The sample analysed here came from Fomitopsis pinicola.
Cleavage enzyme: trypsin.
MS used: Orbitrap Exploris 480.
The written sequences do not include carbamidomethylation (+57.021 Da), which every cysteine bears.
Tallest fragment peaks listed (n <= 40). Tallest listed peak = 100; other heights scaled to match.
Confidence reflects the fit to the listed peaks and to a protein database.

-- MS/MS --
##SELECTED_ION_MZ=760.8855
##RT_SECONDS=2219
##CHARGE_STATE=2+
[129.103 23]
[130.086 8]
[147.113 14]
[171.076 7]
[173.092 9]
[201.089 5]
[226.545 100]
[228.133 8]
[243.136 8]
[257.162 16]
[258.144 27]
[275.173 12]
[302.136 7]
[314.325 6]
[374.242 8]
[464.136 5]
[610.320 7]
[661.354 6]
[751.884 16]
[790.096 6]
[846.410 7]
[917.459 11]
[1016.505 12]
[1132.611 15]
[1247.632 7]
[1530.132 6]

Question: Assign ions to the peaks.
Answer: {"y1 +K": 147.113, "y2 +Q": 275.173, "y3 +V": 374.242, "y9": 1132.611, "y10^2+ +S": 610.320, "b2 +EA": 201.089, "b3 +T": 302.136, "y1-18": 129.103, "y1-17": 130.086, "y2-18": 257.162, "y2-17": 258.144, "a2": 173.092, "prec-18^2+": 751.884}

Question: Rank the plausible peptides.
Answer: EATSCDLKELVQK 99%

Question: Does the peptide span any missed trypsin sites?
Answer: Missed after K8; count 1.

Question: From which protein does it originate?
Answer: Small ribosomal subunit protein eS1 (RPS1, A0A165U678, Daedalea quercina), residues 175 to 187; the same sequence is also encoded elsewhere (other genes: 1).

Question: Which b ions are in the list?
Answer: b2 and b3.

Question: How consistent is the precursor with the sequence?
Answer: Error in ppm: +0.8 (calculated m/z 760.8849).